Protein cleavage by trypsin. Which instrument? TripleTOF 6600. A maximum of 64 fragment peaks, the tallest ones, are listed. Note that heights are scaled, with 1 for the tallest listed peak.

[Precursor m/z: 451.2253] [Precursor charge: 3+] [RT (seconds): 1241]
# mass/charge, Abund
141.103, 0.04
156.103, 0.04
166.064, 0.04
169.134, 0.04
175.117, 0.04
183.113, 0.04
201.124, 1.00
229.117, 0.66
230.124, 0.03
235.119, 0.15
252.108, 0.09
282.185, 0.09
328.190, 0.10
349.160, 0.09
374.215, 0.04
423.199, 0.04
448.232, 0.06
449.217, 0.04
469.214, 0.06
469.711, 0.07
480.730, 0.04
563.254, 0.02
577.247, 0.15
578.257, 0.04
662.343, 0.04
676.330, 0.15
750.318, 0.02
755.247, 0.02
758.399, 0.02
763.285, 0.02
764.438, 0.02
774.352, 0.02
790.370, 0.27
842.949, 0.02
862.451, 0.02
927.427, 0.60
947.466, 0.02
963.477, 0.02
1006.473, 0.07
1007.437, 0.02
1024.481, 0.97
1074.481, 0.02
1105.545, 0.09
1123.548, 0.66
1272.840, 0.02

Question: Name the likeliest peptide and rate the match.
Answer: DLVPHNVDGTER
Chance of being right: 0.99

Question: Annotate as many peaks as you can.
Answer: 175.117 is y1; 201.124 is a2; 229.117 is b2; 235.119 is int. PH; 252.108 is int. HN; 328.190 is b3; 349.160 is int. PHN; 448.232 is int. VPHN; 563.254 is int. PHNVD; 577.247 is y5; 676.330 is b6; 790.370 is y7; 927.427 is y8; 947.466 is b9; 1006.473 is y9-H2O; 1007.437 is y9-NH3; 1024.481 is y9; 1105.545 is y10-H2O; 1123.548 is y10

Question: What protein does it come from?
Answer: Alpha-dioxygenase 1 (LOC101490863, A0A1S2XH76), residues 466 to 477; the same sequence is also encoded elsewhere (other genes: 1).